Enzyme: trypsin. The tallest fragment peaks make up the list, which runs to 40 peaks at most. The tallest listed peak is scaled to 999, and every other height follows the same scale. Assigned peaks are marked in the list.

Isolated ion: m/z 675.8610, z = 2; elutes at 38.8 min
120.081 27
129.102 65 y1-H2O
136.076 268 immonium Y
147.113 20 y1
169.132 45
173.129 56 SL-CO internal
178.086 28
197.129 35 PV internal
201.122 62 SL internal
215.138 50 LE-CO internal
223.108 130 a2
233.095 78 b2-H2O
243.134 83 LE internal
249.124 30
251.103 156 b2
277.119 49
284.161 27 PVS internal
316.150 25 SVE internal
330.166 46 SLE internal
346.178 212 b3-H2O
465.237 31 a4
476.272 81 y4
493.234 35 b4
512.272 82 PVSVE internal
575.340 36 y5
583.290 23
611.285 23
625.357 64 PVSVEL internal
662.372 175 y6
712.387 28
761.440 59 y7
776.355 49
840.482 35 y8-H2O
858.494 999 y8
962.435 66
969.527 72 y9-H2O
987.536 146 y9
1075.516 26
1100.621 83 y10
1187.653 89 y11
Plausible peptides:
#1 YSLEPVSVELSK - very strong, 99%
Mods: none | Calculated mass: 1349.7078 Da | Error: -0.3 ppm | Bonds covered: 9 of 11 | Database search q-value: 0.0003 | Order taken from the database: E9-S11